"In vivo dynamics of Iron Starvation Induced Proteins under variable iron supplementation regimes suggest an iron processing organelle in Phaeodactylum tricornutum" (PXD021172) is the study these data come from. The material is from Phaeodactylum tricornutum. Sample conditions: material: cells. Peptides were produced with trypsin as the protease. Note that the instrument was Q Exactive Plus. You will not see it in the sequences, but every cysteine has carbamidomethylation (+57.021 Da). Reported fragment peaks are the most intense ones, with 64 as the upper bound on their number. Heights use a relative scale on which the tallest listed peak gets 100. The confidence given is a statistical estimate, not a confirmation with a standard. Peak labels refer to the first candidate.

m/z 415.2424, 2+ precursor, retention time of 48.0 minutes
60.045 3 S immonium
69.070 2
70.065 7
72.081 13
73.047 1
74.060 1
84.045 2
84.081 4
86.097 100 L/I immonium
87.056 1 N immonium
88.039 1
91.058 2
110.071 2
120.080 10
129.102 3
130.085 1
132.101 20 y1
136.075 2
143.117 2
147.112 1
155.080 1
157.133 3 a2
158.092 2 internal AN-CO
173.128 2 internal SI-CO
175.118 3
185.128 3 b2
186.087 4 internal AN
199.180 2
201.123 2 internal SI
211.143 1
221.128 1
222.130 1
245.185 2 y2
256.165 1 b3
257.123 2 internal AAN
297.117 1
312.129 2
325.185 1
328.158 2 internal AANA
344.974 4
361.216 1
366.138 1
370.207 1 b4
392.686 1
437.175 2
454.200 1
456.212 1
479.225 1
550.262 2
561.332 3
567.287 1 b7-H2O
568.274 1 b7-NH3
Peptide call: IAANAGSIL
ID confidence: good
Molecular formula: C36H64N10O12 | Precursor mass error: -0.3 ppm | Matched intensity: 63% | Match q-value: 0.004 | Protein: 60S ribosomal protein L23 (rpl14, B7GDH3) | Residues: 135-143